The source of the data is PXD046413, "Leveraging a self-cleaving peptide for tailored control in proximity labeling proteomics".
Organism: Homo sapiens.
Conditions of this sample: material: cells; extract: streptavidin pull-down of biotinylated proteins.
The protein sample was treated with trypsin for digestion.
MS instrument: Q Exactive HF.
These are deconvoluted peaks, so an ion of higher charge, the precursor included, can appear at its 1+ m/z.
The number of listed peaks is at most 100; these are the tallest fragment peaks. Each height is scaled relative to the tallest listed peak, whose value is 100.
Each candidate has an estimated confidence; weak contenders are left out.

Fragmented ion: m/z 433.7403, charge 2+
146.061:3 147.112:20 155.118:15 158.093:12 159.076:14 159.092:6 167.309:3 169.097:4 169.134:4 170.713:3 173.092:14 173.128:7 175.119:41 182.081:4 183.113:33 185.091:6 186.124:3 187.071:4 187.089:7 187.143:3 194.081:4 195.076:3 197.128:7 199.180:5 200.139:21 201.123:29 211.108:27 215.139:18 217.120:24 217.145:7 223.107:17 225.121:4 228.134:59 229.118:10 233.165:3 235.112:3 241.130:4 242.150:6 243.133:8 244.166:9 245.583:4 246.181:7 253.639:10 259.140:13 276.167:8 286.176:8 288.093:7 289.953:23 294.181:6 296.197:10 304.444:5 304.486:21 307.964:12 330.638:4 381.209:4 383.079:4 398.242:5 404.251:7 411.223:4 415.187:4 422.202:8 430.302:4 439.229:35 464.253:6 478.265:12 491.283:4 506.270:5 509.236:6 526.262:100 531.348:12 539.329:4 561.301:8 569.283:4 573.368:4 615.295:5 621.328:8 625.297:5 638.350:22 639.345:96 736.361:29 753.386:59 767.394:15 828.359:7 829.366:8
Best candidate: LNISYTR 99%
Mods: none
Mass error: +0.3 ppm
Bond coverage: 6 of 6
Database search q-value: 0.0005
Protein: Methylcrotonoyl-CoA carboxylase subunit alpha, mitochondrial (MCCC1, Q96RQ3)
Organism: Homo sapiens
Observed mass: 865.466 Da
Order not fixed by the main ion series: none
Interpreted peaks: 158.09 y1-NH3; 173.13 int IS-CO; 175.12 y1; 183.11 int IS-H2O; 200.14 a2; 201.12 int IS; 211.11 b2-NH3; 228.13 b2; 259.14 y2-NH3; 276.17 y2; 411.22 b4-NH3; 422.20 y3-NH3; 439.23 y3; 509.24 y4-NH3; 526.26 y4; 621.33 y5-H2O; 639.35 y5; 736.36 y6-NH3; 753.39 y6